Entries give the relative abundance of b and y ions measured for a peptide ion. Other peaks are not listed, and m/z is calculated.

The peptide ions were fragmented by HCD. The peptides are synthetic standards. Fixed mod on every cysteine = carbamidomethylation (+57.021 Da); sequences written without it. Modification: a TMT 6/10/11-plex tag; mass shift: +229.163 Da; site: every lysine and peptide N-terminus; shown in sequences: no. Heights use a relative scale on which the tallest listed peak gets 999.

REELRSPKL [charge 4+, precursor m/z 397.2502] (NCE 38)
132.102;448 y1
193.639;379 b1^2
258.161;207 b2^2
293.710;155 y3^2
305.185;913 b5^3
322.682;930 b3^2
334.196;121 b6^3
366.547;52 b7^3
379.224;396 b4^2
415.276;362 y5^2
457.274;224 b5^2
471.819;655 y6^2
489.360;999 y2
515.314;69 b2
536.340;276 y7^2
549.317;551 b7^2
586.413;551 y3
600.861;276 y8^2
644.357;103 b3
673.445;172 y4
757.441;103 b4
1097.626;52 b7

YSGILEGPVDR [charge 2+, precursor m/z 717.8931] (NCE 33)
175.119;999 y1
290.146;50 y2
393.234;310 b1
480.266;110 b2
486.267;50 y4
537.287;120 b3
543.289;659 y5
650.371;230 b4
672.331;50 y6
763.455;170 b5
785.415;60 y7
892.498;250 b6
898.499;20 y8
949.519;110 b7
955.521;50 y9
1042.553;120 y10
1145.640;20 b9
1260.667;80 b10

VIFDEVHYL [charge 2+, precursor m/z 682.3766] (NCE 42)
295.165;70 y2
329.239;450 b1
432.224;80 y3
442.323;370 b2
589.391;140 b3
704.418;839 b4
833.461;999 b5
932.529;220 b6

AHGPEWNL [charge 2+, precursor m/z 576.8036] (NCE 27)
246.145;120 y2
296.674;20 b4^2
301.207;40 b1
361.195;330 b5^2
432.224;110 y3
438.266;220 b2
454.235;420 b6^2
495.288;130 b3
511.256;999 b7^2
592.340;10 b4
658.320;30 y5
715.341;40 y6
721.383;210 b5
852.400;10 y7
907.462;90 b6

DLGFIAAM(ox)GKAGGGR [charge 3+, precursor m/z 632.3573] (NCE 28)
175.119;380 y1
232.140;42 y2
289.162;70 y3
345.197;563 b1
346.183;113 y4
387.743;70 y6^2
416.254;197 y7^2
417.220;141 y5
458.281;281 b2
489.771;56 y8^2
515.303;310 b3
525.290;56 y9^2
560.808;127 y10^2
617.350;183 y11^2
662.371;999 b4
690.885;56 y12^2
719.395;197 y13^2
739.926;197 b10^2
775.455;647 b5
775.937;394 y14^2
803.955;70 b12^2
831.500;169 y7
846.492;408 b6
860.976;310 b14^2
917.529;183 b7
978.535;56 y8

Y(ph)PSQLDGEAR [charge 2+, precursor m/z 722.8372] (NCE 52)
175.119;999 y1
246.156;879 y2
375.199;30 y3
432.220;629 y4
473.200;619 b1
547.247;40 y5
570.253;30 b2
657.285;50 b3
660.331;20 y6
785.343;80 b4
875.422;20 y8
972.474;30 y9

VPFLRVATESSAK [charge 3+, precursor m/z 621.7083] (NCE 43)
329.239;999 b1
376.276;350 y1
421.776;140 b5^2
426.291;30 b2
447.313;180 y2
471.310;20 b6^2
506.829;10 b7^2
534.345;180 y3
573.360;360 b3
589.341;30 y9^2
621.377;400 y4
621.874;40 b9^2
645.883;10 y10^2
665.390;10 b10^2
686.444;90 b4
708.906;20 b11^2
719.417;20 y11^2
744.425;10 b12^2
750.419;120 y5
767.943;470 y12^2
851.467;140 y6
922.504;140 y7
1021.573;60 y8

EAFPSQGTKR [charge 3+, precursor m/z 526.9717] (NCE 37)
175.119;330 y1
345.727;40 y4^2
359.213;210 b1
409.756;30 y5^2
430.250;440 b2
501.798;300 y7^2
575.333;170 y8^2
577.318;999 b3
610.851;300 y9^2
690.446;40 y4
702.898;230 b9^2
761.403;140 b5
905.537;60 y6
946.483;30 b7
1002.589;390 y7
1047.531;40 b8

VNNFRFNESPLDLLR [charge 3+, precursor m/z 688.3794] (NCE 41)
175.119;999 y1
288.203;90 y2
329.239;210 b1
363.729;30 y6^2
401.287;939 y3
430.751;110 b5^2
443.282;170 b2
504.285;20 b6^2
516.314;80 y4
557.324;300 b3
561.306;60 b7^2
625.828;180 b8^2
629.398;50 y5
669.344;210 b9^2
704.393;100 b4
717.870;30 b10^2
726.451;190 y6
753.907;10 y12^2
774.412;40 b11^2
810.928;10 y13^2
813.483;150 y7
831.925;480 b12^2
867.950;30 y14^2
888.468;20 b13^2
942.525;40 y8
945.010;30 b14^2
1056.568;50 y9
1203.637;50 y10

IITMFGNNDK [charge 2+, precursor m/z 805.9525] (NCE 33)
343.254;889 b1
376.276;999 y1
456.338;539 b2
491.303;110 y2
557.386;370 b3
605.346;100 y3
688.427;310 b4
719.389;100 y4
776.410;320 y5
835.495;230 b5
892.516;60 b6
923.478;310 y6
1006.559;60 b7
1054.519;180 y7
1155.567;290 y8
1235.629;200 b9
1268.651;280 y9

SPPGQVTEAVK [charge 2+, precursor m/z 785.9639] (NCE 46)
317.202;699 b1
376.276;999 y1
414.255;50 b2
475.344;450 y2
546.381;500 y3
568.329;100 b4
627.866;30 y10^2
675.424;260 y4
696.388;220 b5
776.472;450 y5
795.456;40 b6
875.540;140 y6
896.504;30 b7
1003.599;20 y7
1025.547;60 b8
1060.620;70 y8
1096.584;20 b9
1157.673;80 y9
1254.725;40 y10